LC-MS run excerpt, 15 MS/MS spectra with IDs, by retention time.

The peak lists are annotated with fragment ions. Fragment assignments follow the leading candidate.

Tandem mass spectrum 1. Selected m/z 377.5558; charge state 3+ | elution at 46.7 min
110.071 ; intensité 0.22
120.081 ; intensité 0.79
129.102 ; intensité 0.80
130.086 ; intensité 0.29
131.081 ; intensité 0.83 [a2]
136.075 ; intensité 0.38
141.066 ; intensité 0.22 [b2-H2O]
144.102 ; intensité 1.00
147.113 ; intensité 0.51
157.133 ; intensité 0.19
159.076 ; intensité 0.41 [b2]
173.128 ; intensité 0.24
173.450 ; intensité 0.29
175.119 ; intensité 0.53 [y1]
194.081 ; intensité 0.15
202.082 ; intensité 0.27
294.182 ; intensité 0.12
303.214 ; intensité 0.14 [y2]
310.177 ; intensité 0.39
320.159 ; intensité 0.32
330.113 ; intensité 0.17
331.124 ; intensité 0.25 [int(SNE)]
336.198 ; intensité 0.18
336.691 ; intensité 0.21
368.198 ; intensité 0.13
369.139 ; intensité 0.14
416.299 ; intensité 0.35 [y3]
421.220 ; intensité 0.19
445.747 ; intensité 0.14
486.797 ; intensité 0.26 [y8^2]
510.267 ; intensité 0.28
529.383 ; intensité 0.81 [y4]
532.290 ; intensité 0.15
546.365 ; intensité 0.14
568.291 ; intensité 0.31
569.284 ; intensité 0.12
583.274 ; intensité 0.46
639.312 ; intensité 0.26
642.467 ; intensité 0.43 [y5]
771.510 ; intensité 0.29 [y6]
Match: SASNEIIIKR
P(correct): 99%

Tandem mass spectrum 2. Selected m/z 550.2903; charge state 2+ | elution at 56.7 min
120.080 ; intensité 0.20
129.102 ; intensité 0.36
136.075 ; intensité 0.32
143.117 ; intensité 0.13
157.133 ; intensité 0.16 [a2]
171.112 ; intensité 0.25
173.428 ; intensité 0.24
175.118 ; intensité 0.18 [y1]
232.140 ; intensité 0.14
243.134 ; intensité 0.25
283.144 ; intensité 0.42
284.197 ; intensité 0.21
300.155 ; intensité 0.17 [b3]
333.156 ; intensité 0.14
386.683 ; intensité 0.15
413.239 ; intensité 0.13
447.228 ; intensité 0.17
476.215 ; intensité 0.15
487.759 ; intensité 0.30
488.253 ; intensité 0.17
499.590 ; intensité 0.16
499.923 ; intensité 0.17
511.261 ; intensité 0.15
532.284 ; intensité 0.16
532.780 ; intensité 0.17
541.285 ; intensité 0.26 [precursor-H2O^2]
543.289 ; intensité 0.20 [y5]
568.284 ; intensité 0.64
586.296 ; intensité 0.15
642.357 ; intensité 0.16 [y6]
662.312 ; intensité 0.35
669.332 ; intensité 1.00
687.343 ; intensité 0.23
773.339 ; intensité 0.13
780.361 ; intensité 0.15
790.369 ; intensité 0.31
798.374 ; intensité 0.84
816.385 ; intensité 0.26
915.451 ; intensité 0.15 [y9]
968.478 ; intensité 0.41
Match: ALDSAVAAEPR
P(correct): 90%

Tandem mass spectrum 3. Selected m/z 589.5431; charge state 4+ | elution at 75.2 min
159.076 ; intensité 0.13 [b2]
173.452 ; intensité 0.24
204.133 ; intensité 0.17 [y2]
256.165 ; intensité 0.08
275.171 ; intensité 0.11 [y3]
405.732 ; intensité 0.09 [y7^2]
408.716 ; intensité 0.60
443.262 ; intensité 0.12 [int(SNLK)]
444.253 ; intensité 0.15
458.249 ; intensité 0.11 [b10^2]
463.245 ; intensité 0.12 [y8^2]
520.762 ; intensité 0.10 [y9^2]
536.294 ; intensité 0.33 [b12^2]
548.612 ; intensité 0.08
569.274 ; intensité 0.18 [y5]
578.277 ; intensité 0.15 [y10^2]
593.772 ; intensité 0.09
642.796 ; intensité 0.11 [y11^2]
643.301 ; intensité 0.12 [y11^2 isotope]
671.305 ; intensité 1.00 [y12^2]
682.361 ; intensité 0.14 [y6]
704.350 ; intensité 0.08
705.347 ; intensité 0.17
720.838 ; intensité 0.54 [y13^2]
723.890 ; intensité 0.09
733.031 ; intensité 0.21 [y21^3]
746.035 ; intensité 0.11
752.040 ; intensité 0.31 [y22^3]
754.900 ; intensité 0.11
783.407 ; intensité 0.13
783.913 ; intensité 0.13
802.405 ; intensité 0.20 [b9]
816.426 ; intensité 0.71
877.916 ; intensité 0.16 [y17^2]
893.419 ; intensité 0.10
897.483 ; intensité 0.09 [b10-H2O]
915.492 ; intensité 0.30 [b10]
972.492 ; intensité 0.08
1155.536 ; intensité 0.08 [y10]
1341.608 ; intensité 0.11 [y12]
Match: TGSNLKGSGLVGEDDDKLYMAGK
P(correct): 99%

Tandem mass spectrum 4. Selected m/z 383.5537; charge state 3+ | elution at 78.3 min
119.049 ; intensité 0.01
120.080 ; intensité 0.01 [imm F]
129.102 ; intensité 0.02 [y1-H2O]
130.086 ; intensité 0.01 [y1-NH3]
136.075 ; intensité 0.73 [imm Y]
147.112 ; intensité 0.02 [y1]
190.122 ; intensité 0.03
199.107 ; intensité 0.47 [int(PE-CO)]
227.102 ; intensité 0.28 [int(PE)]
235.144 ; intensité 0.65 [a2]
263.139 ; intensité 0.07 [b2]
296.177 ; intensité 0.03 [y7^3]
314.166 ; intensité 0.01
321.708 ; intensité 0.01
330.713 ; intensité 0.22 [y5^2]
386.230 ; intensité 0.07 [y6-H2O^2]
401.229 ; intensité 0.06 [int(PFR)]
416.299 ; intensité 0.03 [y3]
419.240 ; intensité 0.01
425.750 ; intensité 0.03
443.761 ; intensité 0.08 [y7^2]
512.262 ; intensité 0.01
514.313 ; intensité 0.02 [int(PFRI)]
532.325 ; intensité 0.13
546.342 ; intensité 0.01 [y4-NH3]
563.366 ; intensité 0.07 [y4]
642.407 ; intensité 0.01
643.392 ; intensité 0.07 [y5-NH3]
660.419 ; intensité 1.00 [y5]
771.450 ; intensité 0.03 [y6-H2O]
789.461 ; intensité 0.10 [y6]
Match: YVPEPFRIK
P(correct): 99%

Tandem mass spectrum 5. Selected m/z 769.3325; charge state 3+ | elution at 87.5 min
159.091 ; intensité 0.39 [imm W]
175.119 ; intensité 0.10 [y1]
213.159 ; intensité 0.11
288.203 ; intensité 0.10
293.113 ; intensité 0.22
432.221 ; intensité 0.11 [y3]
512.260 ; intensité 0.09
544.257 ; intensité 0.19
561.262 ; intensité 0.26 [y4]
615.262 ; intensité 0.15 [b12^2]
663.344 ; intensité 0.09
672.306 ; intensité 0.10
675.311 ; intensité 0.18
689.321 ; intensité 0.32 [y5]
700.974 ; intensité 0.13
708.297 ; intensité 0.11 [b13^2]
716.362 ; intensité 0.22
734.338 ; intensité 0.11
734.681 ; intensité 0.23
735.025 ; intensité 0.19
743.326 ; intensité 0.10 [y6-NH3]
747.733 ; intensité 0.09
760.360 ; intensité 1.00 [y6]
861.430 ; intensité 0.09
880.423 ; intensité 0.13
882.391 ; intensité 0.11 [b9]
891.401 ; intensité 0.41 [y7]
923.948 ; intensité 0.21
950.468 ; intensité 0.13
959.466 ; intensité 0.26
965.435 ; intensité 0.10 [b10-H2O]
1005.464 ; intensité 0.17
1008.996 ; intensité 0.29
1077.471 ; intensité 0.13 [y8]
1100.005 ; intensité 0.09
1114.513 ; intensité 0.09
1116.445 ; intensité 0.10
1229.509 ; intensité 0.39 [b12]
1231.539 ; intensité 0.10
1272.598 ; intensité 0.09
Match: IGDTHEGTATMDWMAQEQER
P(correct): 90%

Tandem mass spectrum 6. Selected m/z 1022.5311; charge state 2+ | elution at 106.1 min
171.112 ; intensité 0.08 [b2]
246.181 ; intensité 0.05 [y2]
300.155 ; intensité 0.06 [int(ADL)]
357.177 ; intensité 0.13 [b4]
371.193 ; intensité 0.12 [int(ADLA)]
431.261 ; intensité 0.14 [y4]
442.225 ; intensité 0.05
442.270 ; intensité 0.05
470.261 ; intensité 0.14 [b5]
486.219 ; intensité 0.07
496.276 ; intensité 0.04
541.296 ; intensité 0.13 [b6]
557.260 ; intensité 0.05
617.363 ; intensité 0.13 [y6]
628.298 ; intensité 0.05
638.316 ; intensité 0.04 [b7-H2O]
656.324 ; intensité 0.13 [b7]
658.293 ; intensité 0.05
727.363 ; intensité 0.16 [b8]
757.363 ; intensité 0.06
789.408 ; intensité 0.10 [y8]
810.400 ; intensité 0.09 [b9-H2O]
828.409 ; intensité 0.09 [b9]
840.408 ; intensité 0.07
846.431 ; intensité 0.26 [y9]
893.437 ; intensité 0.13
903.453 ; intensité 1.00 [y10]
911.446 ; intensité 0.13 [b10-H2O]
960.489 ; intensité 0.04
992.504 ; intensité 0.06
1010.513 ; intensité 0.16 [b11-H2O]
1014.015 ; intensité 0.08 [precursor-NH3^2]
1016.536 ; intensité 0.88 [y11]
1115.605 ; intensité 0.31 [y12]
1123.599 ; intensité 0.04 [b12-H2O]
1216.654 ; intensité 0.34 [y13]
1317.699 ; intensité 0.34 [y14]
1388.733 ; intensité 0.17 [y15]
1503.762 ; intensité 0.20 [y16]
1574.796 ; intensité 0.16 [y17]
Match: AVADLADATTVIGGGDSVNAVK
P(correct): 99%

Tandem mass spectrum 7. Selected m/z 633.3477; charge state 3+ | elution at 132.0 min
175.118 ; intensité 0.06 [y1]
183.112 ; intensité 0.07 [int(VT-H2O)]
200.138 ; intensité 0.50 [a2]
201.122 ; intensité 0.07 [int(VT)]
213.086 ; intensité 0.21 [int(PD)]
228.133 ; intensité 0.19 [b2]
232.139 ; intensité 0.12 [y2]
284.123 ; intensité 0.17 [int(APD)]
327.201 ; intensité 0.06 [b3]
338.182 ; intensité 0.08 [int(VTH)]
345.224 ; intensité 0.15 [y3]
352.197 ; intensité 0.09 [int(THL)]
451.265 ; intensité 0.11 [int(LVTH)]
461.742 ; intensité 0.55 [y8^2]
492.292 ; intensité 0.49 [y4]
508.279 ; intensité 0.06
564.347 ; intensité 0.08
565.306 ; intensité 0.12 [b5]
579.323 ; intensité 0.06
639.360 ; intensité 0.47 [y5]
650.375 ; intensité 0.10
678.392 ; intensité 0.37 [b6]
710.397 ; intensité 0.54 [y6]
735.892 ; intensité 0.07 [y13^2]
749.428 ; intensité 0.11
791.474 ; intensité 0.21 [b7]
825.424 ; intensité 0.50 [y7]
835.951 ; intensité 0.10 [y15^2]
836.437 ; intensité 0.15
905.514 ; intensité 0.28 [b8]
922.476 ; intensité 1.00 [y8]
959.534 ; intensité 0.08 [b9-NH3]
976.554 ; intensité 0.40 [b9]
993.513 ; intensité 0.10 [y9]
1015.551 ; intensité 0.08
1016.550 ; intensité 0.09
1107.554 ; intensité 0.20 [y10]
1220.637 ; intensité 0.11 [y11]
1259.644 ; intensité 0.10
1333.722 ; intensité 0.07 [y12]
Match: NLVTHLINAPDAFFIGR
P(correct): 99%

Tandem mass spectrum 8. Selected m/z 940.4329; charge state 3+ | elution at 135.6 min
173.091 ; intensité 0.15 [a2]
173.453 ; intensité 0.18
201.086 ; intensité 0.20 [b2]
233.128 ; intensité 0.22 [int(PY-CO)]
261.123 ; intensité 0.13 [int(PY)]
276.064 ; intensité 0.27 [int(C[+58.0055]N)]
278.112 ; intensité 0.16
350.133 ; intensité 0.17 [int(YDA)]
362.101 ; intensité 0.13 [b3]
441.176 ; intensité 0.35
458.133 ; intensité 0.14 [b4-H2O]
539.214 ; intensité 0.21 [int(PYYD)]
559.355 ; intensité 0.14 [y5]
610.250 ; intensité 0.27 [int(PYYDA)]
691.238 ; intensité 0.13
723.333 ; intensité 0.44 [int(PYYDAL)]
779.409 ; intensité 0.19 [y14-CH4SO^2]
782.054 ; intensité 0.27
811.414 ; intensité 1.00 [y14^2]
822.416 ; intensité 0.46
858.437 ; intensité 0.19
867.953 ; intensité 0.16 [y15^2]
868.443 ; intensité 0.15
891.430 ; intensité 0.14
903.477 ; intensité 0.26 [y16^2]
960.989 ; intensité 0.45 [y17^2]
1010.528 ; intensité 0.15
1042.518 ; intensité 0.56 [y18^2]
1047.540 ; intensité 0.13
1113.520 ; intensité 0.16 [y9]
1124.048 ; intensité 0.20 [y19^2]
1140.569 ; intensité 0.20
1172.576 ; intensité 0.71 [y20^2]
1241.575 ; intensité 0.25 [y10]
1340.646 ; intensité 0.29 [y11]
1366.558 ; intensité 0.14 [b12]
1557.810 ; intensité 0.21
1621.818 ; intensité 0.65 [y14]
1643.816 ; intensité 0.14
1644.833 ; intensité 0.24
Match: EAC[+58.0055]NPYYDALPAIVQEYM[+15.9949]DKVNAK
P(correct): 90%

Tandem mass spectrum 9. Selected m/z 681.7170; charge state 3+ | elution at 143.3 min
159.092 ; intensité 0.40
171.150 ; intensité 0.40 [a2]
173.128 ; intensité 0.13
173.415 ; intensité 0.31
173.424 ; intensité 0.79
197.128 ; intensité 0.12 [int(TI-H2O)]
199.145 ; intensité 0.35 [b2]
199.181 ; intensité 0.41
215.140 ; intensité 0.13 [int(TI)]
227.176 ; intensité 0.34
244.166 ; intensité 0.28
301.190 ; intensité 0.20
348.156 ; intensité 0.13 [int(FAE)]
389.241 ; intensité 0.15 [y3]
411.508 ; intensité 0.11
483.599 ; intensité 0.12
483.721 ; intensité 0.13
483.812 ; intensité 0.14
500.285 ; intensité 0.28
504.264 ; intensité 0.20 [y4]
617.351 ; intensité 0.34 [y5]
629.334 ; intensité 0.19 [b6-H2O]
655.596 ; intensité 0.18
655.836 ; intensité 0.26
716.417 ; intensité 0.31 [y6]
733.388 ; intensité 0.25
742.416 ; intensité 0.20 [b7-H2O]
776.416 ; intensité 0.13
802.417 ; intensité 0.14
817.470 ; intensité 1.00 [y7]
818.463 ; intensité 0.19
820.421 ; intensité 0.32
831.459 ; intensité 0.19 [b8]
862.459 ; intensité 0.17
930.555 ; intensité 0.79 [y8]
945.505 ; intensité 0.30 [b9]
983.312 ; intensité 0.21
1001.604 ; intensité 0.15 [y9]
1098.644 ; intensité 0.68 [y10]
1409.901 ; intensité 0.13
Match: VVFAETIANPALTVLDIEK
P(correct): 99%

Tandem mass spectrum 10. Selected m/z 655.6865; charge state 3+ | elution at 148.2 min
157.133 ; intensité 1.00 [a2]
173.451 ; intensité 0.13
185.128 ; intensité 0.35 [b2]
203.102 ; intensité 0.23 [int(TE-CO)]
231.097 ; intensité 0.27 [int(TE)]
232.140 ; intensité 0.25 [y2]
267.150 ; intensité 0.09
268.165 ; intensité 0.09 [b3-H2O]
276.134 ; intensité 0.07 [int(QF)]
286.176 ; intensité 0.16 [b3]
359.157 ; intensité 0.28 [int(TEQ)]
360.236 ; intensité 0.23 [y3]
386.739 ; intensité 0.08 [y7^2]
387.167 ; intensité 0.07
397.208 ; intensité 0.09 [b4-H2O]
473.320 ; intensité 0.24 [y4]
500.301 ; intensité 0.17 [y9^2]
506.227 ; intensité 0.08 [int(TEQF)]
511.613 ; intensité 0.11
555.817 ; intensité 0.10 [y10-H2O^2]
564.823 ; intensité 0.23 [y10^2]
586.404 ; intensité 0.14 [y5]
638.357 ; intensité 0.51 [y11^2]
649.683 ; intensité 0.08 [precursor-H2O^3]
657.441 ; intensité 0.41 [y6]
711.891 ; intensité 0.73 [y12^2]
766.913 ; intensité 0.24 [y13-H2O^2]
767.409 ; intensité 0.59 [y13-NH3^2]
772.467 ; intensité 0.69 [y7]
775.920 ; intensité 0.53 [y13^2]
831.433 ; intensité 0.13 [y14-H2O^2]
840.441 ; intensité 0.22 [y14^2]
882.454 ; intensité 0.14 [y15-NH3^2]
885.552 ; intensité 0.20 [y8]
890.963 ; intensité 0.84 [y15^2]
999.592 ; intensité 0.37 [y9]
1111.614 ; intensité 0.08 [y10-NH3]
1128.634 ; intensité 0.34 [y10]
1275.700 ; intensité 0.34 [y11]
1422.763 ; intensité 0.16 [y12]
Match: AITEQFFENIDALLKGR
P(correct): 99%

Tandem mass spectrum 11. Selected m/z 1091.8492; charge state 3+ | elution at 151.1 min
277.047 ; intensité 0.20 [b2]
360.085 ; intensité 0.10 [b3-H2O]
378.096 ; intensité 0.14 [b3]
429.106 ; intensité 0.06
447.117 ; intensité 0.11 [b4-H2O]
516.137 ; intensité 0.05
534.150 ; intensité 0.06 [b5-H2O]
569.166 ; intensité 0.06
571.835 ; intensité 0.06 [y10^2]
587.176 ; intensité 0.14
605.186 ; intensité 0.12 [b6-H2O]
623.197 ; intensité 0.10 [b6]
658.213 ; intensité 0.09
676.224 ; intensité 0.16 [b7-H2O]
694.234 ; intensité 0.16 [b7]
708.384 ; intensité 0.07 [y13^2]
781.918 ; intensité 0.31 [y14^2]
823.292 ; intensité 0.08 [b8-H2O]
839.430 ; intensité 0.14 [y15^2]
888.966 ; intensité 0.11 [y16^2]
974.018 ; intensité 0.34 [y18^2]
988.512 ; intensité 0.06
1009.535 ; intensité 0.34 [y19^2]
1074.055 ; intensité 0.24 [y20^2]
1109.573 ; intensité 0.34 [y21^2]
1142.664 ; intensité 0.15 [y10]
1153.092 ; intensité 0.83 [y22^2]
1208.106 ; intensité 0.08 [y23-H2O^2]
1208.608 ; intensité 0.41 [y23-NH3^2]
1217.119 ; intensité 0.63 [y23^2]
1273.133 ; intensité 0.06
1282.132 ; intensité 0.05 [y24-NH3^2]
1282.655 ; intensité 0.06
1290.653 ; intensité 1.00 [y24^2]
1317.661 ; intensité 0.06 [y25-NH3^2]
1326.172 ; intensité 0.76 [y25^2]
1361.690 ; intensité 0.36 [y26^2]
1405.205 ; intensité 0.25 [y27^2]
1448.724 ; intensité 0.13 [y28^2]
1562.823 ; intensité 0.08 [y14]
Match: C[+58.0055]DTSSAAFQSAEAGLVDFTGDEASILGQIRR
P(correct): 90%

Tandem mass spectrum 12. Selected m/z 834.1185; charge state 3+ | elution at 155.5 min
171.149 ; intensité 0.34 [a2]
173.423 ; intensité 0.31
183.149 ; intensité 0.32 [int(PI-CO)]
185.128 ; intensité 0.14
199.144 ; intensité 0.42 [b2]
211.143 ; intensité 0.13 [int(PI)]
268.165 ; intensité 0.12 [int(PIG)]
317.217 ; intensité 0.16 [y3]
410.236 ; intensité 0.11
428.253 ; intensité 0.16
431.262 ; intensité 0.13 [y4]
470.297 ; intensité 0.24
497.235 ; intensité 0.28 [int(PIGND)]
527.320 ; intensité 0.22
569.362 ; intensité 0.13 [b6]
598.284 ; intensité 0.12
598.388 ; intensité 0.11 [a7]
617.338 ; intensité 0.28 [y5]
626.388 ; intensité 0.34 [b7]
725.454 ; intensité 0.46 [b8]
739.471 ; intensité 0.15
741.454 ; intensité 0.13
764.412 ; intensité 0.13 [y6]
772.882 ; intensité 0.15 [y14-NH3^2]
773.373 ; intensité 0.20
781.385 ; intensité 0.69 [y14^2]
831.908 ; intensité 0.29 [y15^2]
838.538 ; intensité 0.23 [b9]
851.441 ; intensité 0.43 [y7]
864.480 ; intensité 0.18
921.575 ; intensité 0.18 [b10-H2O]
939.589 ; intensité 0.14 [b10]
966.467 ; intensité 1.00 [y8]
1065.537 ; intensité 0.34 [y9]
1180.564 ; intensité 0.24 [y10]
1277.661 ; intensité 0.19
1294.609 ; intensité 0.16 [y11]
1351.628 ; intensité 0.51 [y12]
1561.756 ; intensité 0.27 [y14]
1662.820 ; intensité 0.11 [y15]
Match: VVVTGLGVITPIGNDVDSFWNGIK
P(correct): 99%

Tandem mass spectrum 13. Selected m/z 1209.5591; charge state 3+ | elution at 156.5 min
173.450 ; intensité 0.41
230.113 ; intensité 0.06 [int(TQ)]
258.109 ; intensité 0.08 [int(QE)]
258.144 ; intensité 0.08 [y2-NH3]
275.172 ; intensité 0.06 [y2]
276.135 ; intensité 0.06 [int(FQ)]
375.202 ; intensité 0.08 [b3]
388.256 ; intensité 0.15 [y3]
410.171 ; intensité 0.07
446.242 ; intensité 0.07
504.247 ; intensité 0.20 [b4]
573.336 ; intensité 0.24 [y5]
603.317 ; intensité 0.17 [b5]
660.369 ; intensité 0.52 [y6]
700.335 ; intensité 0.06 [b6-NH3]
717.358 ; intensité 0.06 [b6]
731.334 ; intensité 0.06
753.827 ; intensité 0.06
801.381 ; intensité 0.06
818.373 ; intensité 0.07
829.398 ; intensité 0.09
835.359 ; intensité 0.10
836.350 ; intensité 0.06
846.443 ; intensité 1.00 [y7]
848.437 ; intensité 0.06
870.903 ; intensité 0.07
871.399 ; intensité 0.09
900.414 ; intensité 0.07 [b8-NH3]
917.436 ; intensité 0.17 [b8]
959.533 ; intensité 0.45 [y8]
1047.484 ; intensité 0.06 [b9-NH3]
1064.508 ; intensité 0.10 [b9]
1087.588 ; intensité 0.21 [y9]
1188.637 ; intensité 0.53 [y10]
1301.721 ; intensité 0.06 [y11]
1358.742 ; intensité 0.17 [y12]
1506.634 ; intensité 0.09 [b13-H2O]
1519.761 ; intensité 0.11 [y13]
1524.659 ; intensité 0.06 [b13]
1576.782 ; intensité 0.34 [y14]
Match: VFQEVNEAFDDETYYTVGC[+58.0055]GITQIWSGQLQK
P(correct): 90%

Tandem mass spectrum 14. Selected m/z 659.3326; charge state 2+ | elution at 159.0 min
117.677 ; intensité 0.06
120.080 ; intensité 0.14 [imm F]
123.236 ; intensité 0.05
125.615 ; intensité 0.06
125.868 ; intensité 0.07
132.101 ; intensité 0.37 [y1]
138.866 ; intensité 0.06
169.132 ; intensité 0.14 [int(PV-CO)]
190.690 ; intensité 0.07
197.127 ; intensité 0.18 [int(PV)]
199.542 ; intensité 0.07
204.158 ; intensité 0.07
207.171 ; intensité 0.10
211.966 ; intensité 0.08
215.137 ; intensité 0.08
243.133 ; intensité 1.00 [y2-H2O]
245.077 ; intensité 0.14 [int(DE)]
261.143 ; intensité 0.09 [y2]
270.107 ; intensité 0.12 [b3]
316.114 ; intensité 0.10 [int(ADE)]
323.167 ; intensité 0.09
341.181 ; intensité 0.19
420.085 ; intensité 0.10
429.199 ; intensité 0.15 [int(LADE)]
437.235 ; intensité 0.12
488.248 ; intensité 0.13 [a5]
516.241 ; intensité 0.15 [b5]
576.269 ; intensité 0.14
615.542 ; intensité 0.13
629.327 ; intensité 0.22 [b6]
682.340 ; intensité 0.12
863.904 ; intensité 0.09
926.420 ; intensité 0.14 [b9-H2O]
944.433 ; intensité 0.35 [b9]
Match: DGPVFLADEIEL
P(correct): 99%

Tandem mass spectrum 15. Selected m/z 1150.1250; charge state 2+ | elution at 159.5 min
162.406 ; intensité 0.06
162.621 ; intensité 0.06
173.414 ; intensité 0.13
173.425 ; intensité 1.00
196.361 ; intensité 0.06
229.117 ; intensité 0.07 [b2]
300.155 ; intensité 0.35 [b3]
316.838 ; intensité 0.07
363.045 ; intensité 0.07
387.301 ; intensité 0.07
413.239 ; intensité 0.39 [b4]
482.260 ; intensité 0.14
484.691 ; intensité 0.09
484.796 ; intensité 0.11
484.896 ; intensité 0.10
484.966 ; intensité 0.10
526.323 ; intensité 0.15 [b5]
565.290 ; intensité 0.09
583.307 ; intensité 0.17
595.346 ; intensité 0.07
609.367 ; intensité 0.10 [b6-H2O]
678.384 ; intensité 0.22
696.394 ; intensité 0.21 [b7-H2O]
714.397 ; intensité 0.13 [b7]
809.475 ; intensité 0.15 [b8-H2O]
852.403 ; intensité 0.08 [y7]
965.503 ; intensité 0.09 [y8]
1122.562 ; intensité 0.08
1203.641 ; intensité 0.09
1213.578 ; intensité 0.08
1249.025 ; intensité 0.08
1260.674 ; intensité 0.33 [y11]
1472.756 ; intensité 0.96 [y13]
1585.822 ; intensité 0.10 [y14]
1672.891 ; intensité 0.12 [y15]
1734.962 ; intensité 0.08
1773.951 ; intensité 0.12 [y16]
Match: DLALITSLPDPVVLNSEDFIK
P(correct): 99%

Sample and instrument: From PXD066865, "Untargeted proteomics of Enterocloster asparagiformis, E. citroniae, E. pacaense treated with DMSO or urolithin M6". Recorded for this sample: material: cell lysate; treatment: vehicle (DMSO); time: 4 h. The sample was digested using trypsin. Data acquired on Orbitrap Fusion.